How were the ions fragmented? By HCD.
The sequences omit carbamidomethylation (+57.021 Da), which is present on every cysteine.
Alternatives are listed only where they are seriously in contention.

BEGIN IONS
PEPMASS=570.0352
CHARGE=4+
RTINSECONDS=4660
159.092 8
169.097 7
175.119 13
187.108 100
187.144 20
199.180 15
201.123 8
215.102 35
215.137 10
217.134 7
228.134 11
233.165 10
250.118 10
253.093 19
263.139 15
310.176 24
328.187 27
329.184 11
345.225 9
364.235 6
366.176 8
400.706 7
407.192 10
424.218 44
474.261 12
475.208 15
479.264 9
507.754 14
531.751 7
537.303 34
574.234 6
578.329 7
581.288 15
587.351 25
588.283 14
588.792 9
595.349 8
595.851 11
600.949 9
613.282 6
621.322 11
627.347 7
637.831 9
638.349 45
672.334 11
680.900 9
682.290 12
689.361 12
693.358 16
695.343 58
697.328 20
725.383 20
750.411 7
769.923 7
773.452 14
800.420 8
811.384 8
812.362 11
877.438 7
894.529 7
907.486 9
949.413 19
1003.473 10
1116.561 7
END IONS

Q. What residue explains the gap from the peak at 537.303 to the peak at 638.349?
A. Observed difference: 101.046. Matching residue: threonine (T). Residue mass: 101.048.

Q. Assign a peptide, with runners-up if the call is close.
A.
* DVLIHDPSHFLN[+0.9840]YSTINYK	99%

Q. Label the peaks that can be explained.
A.
ion	m/z
a2	187.108
b12²⁺	695.343
y5	638.349
y3	424.218
b2	215.102
y4	537.303
b3	328.187
y2	310.176
y6	725.383
int PSHFLN[+0.9840]	697.328
int TI-CO	187.144
int HD	253.093
b6	693.358
b10²⁺	581.288
b9²⁺	507.754
int IN	228.134
int TIN	329.184
y5-NH3	621.322
int TI	215.137
y8	1003.473
y3-NH3	407.192
int LIHD	479.264
b11²⁺	637.831
int IHD	366.176
b14-H2O²⁺	811.384
y9	1116.561
b5	578.329
b8	877.438
int LIH	364.235

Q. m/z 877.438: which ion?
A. Peak at m/z 877.438, assigned b8: the first 8 residues (DVLIHDPS), charge 1+.

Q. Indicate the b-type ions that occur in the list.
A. b2, b3, b5, b6, b8, b9, b10, b11 and b12.

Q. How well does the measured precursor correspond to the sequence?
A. That is an error of +0.2 ppm, since the calculated m/z is 570.0351.